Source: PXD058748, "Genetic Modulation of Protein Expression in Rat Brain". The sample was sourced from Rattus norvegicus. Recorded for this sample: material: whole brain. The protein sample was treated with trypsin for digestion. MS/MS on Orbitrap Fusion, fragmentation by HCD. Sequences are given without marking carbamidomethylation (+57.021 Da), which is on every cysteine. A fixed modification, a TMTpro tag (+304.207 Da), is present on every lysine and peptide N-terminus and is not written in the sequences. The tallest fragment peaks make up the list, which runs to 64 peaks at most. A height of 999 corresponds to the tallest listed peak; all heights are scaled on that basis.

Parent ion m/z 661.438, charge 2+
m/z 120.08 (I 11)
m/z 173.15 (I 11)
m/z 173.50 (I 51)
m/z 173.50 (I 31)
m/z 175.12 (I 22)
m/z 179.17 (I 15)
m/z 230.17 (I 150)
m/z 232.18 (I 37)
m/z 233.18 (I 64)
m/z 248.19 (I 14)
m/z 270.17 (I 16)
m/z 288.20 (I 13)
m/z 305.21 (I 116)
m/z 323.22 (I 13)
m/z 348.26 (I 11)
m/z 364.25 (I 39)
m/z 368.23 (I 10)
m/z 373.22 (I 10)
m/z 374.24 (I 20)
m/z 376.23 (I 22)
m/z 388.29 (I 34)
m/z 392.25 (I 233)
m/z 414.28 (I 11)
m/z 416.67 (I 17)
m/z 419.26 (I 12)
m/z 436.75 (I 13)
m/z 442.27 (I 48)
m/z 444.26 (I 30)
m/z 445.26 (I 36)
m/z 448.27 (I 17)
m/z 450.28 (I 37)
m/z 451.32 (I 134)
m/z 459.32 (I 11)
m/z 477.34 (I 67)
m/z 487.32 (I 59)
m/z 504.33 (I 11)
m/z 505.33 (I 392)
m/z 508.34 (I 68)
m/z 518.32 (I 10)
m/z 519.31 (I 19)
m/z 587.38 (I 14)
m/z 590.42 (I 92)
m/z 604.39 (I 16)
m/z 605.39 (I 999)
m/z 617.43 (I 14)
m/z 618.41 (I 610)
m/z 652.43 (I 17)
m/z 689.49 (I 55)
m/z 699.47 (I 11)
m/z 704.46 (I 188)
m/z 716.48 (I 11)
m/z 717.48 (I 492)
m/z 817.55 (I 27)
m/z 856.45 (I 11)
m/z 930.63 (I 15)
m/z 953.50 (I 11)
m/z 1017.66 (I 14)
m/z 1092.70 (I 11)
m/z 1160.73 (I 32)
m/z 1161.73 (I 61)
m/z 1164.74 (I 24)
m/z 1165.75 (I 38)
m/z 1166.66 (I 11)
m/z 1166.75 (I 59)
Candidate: SILVPGK, 80%; SLIVPGK, 20%
Mass alone cannot separate the I and L versions.
Labelled peaks (first sequence): y1 451.32 | y2 508.34 | y3 605.39 | y4 704.46 | y5 817.55 | y6 930.63 | b1 392.25 | b2 505.33 | b3 618.41 | b4 717.48 | y3-H2O 587.38 | b2-H2O 487.32 | b4-H2O 699.47 | a1 364.25 | a2 477.34 | a3 590.42 | a4 689.49 | parent-H2O(2+) 652.43 | whole tag 305.21